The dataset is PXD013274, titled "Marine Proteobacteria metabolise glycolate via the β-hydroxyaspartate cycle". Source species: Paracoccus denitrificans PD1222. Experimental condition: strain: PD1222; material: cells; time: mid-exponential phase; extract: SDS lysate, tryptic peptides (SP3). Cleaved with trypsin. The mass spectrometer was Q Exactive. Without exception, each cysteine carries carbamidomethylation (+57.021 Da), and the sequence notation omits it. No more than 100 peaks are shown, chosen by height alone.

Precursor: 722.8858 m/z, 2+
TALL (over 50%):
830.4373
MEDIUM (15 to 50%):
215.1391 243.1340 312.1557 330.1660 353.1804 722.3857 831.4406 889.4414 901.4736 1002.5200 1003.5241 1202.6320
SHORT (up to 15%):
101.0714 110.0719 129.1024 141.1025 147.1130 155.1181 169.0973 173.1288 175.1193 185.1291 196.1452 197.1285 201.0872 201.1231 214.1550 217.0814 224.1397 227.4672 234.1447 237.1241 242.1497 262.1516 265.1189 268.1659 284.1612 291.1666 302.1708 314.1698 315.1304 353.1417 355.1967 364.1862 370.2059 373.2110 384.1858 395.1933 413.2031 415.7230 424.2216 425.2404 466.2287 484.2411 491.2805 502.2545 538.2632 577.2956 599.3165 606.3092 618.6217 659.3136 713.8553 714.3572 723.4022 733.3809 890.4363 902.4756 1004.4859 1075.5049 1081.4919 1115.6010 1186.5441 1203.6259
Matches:
1. IESITAPGVSVESR: 99%
Chemical formula: C61H105N17O23
Mass error: +0.1 ppm
Backbone bonds with an ion: 9 of 13
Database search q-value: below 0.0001
Protein's organism: Paracoccus denitrificans
Precursor neutral mass: 1443.757 Da
Order not fixed by the main ion series: I1-E2, G8-V9, S10-E12
Fragment assignments:
internal AP-CO	141.1025
internal AP	169.0973
internal SI-CO	173.1288
y(1)	175.1193
internal SI	201.1231
a(2)	215.1391
internal ES	217.0814
b(2)	243.1340
y(2)	262.1516
a(3)	302.1708
b(3)-H2O	312.1557
b(3)	330.1660
internal SITA	373.2110
y(8)^2+	415.7230
b(4)-H2O	425.2404
y(5)	577.2956
y(7)	733.3809
y(8)	830.4373
y(8) 13C	831.4406
y(9)	901.4736
y(9) 13C	902.4756
y(10)	1002.5200
y(10) 13C	1003.5241
y(11)	1115.6010
y(12)	1202.6320
y(12) 13C	1203.6259
Likely co-fragmented peptide: QLQADPWDTVGSK, charge 2, m/z 722.86; its peaks: y(1) 147.1130, y(2) 234.1447, b(2) 242.1497, y(3) 291.1666, b(3) 370.2059, y(5) 491.2805, y(6) 606.3092, y(8) 889.4414, y(10) 1075.5049